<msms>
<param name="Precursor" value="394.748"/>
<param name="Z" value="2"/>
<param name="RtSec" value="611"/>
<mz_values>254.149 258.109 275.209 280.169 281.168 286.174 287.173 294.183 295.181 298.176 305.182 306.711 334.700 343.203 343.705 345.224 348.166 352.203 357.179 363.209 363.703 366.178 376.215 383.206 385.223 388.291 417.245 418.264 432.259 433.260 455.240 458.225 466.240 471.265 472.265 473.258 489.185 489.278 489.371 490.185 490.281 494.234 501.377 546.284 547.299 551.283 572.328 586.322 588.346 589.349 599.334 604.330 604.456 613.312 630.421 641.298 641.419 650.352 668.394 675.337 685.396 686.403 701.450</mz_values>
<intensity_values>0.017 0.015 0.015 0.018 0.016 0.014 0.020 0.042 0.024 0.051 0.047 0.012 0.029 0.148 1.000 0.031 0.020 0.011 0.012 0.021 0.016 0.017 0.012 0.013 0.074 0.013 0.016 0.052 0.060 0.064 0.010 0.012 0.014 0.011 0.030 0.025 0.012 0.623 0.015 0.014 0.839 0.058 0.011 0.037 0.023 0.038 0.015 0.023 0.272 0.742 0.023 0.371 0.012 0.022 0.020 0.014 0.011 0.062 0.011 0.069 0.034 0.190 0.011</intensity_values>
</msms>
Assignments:
275.21 → y(2) +KK
388.29 → y(3) +I
501.38 → y(4) +L
630.42 → y(5) +E
701.45 → y(6) +A
306.71 → y(5)-H2O^2
First choice: SAELIKK
Chance of being right: 90%
Competing matches: none close
Elemental formula: C35H65N9O11
Theoretical neutral mass: 787.4804 Da
Matched intensity: 1%
Bond coverage: 5 of 6
Precursor neutral mass: 787.481 Da
Order not fixed by the main ion series: none
Probably co-isolated: TPVGSGIR/2 at m/z 393.73, with b(3) 298.18, y(3) 345.22, y(4) 432.26, y(5) 489.28, y(6) 588.35, y(7) 685.40

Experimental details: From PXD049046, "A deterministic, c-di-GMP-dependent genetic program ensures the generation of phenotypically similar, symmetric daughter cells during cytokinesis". Organism: Myxococcus xanthus. Sample details: material: cells; treatment: biotin 100 µM and cephalexin 35 µg/ml; time: 4 h; medium: 1% CTT liquid medium; extract: streptavidin enrichment of biotinylated proteins, on-bead tryptic digest. Digest: trypsin. Precursors were fragmented using HCD; instrument: Orbitrap Exploris 480.